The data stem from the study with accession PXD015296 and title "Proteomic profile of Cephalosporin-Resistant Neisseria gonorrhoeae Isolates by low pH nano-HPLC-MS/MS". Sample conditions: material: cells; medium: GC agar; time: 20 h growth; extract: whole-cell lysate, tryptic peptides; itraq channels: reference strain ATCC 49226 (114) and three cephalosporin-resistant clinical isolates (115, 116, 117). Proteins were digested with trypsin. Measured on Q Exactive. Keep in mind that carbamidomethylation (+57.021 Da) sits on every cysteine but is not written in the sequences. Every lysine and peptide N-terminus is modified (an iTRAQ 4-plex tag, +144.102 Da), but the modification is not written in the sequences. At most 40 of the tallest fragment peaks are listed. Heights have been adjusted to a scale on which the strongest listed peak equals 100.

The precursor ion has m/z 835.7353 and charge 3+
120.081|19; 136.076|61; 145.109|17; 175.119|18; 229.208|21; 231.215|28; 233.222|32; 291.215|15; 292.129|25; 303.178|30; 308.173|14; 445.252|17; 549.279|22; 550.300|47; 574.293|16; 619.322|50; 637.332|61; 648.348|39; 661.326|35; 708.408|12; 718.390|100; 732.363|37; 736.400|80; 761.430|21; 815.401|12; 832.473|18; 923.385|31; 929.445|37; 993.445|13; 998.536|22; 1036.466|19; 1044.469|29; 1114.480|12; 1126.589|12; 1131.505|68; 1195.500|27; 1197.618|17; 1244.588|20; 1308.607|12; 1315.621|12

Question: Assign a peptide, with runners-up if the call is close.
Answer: YLESVVYQALSDNM(ox)ASEQAAR 0.90

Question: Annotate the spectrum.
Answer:
y1 175.119
y4 445.252
y5 574.293
y6 661.326
y7 732.363
y9 993.445
y11 1195.500
b1 308.173
b3 550.300
b4 637.332
b5 736.400
b7 998.536
b8 1126.589
b9 1197.618
y8-CH4SO 815.401
y9-CH4SO 929.445
y10-CH4SO 1044.469
y11-CH4SO 1131.505
y12-CH4SO 1244.588
y13-CH4SO 1315.621
b4-H2O 619.322
b5-H2O 718.390
a5 708.408
int YQ 292.129
Y immonium 136.076
cleaved tag 145.109

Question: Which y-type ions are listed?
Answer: y1, y4, y5, y6, y7, y9 and y11.

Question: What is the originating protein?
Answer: ATP synthase gamma chain (atpG, Q5F4Z1), residues 227 to 247.

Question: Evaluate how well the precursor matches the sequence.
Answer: Calculated m/z: 835.7398; error: -5.4 ppm.